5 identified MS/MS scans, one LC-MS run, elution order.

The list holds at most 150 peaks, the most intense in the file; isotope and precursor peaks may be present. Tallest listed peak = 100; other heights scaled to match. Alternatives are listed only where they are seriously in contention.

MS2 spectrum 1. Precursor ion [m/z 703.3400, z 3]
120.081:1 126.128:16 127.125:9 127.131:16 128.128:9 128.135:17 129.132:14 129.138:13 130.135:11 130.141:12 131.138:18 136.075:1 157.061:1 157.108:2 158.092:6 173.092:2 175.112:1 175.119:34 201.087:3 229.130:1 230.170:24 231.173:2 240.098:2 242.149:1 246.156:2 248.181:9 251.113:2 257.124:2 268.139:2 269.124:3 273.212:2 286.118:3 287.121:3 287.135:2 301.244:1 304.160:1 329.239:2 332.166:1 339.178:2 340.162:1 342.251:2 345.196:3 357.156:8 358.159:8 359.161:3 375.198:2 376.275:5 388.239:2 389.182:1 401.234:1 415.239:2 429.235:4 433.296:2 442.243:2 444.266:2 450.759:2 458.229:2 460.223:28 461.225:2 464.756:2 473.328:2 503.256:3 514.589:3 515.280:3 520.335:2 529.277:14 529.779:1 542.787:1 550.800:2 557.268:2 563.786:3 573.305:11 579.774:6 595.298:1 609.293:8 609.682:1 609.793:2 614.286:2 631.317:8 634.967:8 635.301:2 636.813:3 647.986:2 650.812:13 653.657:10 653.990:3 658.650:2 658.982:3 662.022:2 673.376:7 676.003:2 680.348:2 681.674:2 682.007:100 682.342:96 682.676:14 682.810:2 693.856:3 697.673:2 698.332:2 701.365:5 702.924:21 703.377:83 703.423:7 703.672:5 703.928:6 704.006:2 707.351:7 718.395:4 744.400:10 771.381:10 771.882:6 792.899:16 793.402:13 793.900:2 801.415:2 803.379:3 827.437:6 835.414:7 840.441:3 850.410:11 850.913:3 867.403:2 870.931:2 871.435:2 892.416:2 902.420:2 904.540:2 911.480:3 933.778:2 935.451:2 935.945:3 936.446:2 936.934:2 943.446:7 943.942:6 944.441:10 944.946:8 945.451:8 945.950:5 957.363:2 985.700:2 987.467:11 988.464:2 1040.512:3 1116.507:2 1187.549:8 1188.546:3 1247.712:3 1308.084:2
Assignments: 682.007 precursor-64(3+), 682.342 precursor-64(3+) isotope, 175.119 y1, 460.223 b2, 230.170 cleaved tag, 131.138 tag reporter, 128.135 tag reporter, 126.128 tag reporter, 127.131 tag reporter, 129.132 tag reporter, 529.277 b7(2+), 682.676 precursor-64(3+) 2nd isotope, 129.138 tag reporter, 130.141 tag reporter, 573.305 b3, 130.135 tag reporter, 987.467 y8-64, 744.400 y6, 128.128 tag reporter, 127.125 tag reporter, 1187.549 y10-64, 609.293 b8(2+), 631.317 y5, 673.376 a4, 827.437 y7-64, 158.092 y1-17, 701.365 b4, 429.235 b5(2+), 911.480 b6-17, 1040.512 b7-17, 840.441 b5-17, 803.379 b11(2+), 1188.546 y10-64 isotope, 503.256 y4, 345.196 b1, 231.173 cleaved tag isotope, 988.464 y8-64 isotope, 287.135 y2-17, 461.225 b2 isotope, 609.793 b8(2+) isotope, 157.108 y1-18, 375.198 y3, 1116.507 y9-64, 867.403 b12(2+), 614.286 y5-17, 464.756 b6(2+), 697.673 precursor-17(3+), 682.810 b9(2+), 304.160 y2, 389.182 int M[+15.9949]LQ, 529.779 b7(2+) isotope
Potential peptides:
1. [+229.1629]-DDIQRAEC[+57.0215]M[+15.9949]LQQAER, 0.99
Precursor mass error: -0.4 ppm; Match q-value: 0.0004

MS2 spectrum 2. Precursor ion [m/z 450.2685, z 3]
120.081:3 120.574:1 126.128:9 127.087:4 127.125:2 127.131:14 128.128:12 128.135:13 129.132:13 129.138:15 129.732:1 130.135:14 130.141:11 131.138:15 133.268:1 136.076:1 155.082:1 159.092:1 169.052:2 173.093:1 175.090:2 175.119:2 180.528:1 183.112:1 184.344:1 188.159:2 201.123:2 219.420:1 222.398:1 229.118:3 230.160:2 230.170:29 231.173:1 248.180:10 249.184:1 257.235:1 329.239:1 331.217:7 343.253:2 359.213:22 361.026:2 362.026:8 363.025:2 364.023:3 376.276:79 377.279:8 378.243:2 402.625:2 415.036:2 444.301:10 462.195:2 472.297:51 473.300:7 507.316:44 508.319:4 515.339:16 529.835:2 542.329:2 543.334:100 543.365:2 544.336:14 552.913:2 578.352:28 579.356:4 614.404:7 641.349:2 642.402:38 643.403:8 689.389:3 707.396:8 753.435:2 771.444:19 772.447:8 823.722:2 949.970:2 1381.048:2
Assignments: 543.334 b3, 376.276 y1, 472.297 b2, 507.316 y2, 642.402 b4, 230.170 cleaved tag, 578.352 y3, 359.213 b1, 771.444 b5, 515.339 a3, 129.138 tag reporter, 131.138 tag reporter, 127.131 tag reporter, 544.336 b3 isotope, 130.135 tag reporter, 129.132 tag reporter, 128.135 tag reporter, 128.128 tag reporter, 130.141 tag reporter, 444.301 a2, 126.128 tag reporter, 643.403 b4 isotope, 772.447 b5 isotope, 377.279 y1 isotope, 707.396 y4, 473.300 b2 isotope, 331.217 a1, 614.404 a4, 508.319 y2 isotope, 579.356 y3 isotope, 689.389 y4-18, 229.118 int VE, 753.435 b5-18, 201.123 int VE-28, 127.125 tag reporter, 231.173 cleaved tag isotope
Potential peptides:
1. [+229.1629]-ELAVEAMK[+229.1629], 0.99
Precursor mass error: -0.1 ppm; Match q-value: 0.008

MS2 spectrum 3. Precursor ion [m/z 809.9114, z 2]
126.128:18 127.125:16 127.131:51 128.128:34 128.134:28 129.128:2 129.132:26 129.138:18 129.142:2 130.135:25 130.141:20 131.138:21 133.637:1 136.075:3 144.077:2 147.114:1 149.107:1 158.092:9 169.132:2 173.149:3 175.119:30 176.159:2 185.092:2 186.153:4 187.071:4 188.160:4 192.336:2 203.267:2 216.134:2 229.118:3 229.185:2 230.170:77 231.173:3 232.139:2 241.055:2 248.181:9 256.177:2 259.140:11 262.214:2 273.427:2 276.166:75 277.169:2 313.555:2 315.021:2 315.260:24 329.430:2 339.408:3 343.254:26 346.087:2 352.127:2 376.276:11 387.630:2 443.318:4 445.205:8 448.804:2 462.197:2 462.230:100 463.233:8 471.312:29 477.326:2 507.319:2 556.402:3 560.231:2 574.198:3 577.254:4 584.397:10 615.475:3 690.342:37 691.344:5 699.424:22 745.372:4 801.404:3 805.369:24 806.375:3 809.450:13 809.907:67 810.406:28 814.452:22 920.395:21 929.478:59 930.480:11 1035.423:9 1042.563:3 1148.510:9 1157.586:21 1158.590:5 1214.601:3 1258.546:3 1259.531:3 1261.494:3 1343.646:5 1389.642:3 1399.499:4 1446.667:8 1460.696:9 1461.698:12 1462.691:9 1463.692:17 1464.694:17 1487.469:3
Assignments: 462.230 y4, 230.170 cleaved tag, 276.166 y2, 809.907 precursor(2+), 929.478 b6, 127.131 tag reporter, 690.342 y6, 128.128 tag reporter, 175.119 y1, 471.312 b2, 810.406 precursor(2+) isotope, 128.134 tag reporter, 129.132 tag reporter, 343.254 b1, 130.135 tag reporter, 805.369 y7, 315.260 a1, 814.452 b5, 699.424 b4, 131.138 tag reporter, 920.395 y8, 1157.586 b8, 130.141 tag reporter, 126.128 tag reporter, 129.138 tag reporter, 127.125 tag reporter, 930.480 b6 isotope, 259.140 y2-17, 584.397 b3, 158.092 y1-17, 1148.510 y10, 1035.423 y9, 463.233 y4 isotope, 445.205 y4-17, 1158.590 b8 isotope, 1343.646 b10, 691.344 y6 isotope, 577.254 y5, 443.318 a2, 187.071 int GE, 556.402 a3, 1042.563 b7, 1258.546 y11-18, 1214.601 b9, 1259.531 y11-17, 229.118 int LD, 231.173 cleaved tag isotope, 806.375 y7 isotope, 801.404 precursor-17(2+), 560.231 y5-17, 346.087 int DDD, 277.169 y2 isotope, 129.142 tag reporter, 129.128 tag reporter
Potential peptides:
1. [+229.1629]-LQLDDDIDGETR, 0.99
Precursor mass error: +2.1 ppm; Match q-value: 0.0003

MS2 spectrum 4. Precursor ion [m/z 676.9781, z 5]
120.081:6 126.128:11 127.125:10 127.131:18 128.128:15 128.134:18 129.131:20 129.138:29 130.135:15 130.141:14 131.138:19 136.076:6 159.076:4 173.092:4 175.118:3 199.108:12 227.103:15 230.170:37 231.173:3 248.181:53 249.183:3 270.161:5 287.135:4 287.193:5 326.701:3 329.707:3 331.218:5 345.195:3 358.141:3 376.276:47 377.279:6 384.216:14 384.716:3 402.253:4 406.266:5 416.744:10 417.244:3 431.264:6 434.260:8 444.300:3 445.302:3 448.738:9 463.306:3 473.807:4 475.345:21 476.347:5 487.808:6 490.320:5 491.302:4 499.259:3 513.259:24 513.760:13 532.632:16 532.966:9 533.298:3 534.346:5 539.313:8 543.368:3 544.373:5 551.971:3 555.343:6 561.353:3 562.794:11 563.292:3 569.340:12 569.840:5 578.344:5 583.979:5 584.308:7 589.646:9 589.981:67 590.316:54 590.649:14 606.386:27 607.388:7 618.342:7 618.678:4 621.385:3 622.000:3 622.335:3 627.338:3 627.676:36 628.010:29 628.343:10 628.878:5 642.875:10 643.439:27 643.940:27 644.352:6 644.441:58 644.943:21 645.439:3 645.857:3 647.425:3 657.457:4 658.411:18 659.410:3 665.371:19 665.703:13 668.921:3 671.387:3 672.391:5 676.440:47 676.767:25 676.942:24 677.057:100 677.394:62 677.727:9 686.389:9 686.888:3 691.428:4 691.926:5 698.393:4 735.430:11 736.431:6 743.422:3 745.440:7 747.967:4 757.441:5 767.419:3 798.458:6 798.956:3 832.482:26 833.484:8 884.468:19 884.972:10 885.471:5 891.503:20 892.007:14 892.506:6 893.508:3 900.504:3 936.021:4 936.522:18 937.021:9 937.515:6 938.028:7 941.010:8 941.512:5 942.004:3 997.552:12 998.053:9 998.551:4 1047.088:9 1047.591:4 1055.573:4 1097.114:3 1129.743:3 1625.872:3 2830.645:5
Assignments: 589.981 b12(3+), 590.316 b12(3+) isotope, 376.276 y1, 230.170 cleaved tag, 627.676 b13(3+), 129.138 tag reporter, 628.010 b13(3+) isotope, 606.386 y3, 832.482 y5, 513.259 b7(2+), 475.345 y2, 129.131 tag reporter, 131.138 tag reporter, 884.468 b12(2+), 665.371 b14(3+), 127.131 tag reporter, 128.134 tag reporter, 532.632 b10(3+), 128.128 tag reporter, 130.135 tag reporter, 227.103 int PE, 130.141 tag reporter, 384.216 b5(2+), 590.649 b12(3+) 2nd isotope, 665.703 b14(3+) isotope, 513.760 b7(2+) isotope, 997.552 b14(2+), 199.108 int PE-28, 126.128 tag reporter, 562.794 b8(2+), 735.430 y4, 416.744 y5(2+), 127.125 tag reporter, 628.343 b13(3+) 2nd isotope, 884.972 b12(2+) isotope, 1047.088 b15(2+), 998.053 b14(2+) isotope, 532.966 b10(3+) isotope, 448.738 b6(2+), 539.313 b3, 941.010 b13(2+), 833.484 y5 isotope, 607.388 y3 isotope, 736.431 y4 isotope, 377.279 y1 isotope, 644.352 int NK[+229.1629]GD, 885.471 b12(2+) 2nd isotope, 270.161 b3(2+), 476.347 y2 isotope, 331.218 b1, 941.512 b13(2+) isotope, 1047.591 b15(2+) isotope, 998.551 b14(2+) 2nd isotope, 173.092 int AT, 287.135 int TGQ, 698.393 b15(3+), 402.253 b2, 159.076 int TG, 533.298 b10(3+) 2nd isotope, 767.419 b5, 384.716 b5(2+) isotope, 358.141 int PEM, 326.701 b4(2+), 417.244 y5(2+) isotope, 563.292 b8(2+) isotope, 231.173 cleaved tag isotope
Potential peptides:
1. [+229.1629]-TAHLDEEVNK[+229.1629]GDILVVATGQPEMVK[+229.1629], 0.99
Precursor mass error: -2.6 ppm; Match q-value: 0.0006

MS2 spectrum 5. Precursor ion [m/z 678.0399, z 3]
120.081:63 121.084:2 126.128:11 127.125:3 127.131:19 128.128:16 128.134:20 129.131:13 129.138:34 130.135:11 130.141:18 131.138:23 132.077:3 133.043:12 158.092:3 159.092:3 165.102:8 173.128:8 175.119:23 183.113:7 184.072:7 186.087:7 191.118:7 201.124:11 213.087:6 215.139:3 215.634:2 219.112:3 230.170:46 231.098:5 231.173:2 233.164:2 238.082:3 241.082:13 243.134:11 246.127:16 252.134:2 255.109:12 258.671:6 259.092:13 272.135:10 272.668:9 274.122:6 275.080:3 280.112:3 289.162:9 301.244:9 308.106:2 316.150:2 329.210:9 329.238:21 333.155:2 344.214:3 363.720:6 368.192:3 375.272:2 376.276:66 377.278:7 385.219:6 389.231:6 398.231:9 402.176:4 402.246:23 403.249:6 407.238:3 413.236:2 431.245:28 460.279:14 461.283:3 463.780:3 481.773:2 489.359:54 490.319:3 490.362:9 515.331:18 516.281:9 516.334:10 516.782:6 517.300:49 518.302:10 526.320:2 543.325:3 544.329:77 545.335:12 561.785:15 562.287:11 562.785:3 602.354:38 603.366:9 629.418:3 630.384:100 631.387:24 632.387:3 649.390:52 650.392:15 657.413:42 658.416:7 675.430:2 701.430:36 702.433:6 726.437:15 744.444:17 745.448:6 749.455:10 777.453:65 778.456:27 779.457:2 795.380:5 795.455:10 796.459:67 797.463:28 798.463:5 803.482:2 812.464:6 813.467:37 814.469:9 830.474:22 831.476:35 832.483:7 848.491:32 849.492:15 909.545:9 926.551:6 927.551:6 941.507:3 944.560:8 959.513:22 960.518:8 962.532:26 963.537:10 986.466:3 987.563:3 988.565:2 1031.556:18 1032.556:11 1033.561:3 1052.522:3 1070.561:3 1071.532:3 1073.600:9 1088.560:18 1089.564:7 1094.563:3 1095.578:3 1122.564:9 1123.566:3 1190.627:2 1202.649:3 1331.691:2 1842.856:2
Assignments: 544.329 b3, 230.170 cleaved tag, 657.413 b4, 813.467 b6-18, 701.430 y6, 831.476 b6, 129.138 tag reporter, 431.245 b2, 131.138 tag reporter, 175.119 y1, 402.246 y3, 830.474 y7, 959.513 y8, 128.134 tag reporter, 127.131 tag reporter, 130.141 tag reporter, 515.331 y4, 1088.560 y9, 744.444 b5, 128.128 tag reporter, 726.437 b5-18, 129.131 tag reporter, 545.335 b3 isotope, 130.135 tag reporter, 126.128 tag reporter, 516.334 y4 isotope, 272.135 y2-17, 289.162 y2, 1073.600 b8, 814.469 b6-18 isotope, 944.560 b7, 960.518 y8 isotope, 658.416 b4 isotope, 832.483 b6 isotope, 1089.564 y9 isotope, 702.433 y6 isotope, 745.448 b5 isotope, 927.551 b7-18 isotope, 385.219 y3-17, 812.464 y7-18, 403.249 y3 isotope, 926.551 b7-18, 127.125 tag reporter, 941.507 y8-18, 629.418 a4, 344.214 b1, 1202.649 b9, 158.092 y1-17, 1071.532 y9-17, 803.482 a6, 231.173 cleaved tag isotope, 1331.691 b10, 413.236 b2-18, 526.320 b3-18, 316.150 int EVS
Potential peptides:
1. [+229.1629]-NSLISSLEEEVSILNR, 0.99
Precursor mass error: -3.5 ppm; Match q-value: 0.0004

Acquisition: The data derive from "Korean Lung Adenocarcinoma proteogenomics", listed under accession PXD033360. Source species: Homo sapiens. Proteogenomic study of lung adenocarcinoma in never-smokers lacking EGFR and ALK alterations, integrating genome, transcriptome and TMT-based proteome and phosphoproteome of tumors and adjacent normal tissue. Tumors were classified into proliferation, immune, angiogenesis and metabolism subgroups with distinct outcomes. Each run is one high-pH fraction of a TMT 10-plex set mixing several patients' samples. The sample: material: lung tissue; clinical group: never-smoker lung adenocarcinoma without EGFR or ALK alteration; extract: tryptic peptides, high-pH reversed-phase fraction, global proteome; fraction: 14. The peptides come from proteins digested with trypsin. Spectra were acquired by HCD fragmentation; the instrument was Q Exactive.